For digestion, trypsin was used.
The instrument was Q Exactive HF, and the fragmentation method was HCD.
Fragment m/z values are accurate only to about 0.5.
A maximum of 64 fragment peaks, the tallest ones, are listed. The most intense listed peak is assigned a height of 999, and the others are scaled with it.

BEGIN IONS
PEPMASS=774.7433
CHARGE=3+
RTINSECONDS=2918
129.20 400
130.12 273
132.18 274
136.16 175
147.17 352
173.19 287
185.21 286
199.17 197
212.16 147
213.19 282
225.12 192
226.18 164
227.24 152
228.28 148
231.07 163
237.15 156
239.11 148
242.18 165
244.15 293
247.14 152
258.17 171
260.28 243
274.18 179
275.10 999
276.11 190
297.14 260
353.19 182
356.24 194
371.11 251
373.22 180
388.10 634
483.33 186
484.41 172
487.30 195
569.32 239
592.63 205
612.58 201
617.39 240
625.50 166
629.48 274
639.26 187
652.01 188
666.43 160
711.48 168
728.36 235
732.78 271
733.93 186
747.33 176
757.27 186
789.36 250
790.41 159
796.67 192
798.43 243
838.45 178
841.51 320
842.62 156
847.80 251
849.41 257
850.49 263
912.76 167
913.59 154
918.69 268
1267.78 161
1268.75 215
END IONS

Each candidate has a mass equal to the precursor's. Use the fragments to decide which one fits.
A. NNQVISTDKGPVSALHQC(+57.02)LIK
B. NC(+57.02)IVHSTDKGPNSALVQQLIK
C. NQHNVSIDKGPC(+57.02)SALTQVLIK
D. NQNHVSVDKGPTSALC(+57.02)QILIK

Candidate B.

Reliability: 0.99
Explained peaks:
275.10 → b2
388.10 → b3
129.20 → y1-18
147.17 → y1
841.51 → y7
629.48 → y5
918.69 → y17^2
847.80 → b16^2
371.11 → b3-17
260.28 → y2
728.36 → y6
487.30 → b4
356.24 → b6^2 or y3-17
483.33 → y4-18
373.22 → y3
838.45 → b16-18^2
258.17 → b2-17
711.48 → b6 or y6-17
912.76 → y8
242.18 → y2-18
1267.78 → y12
842.62 → y7 isotope
247.14 → a2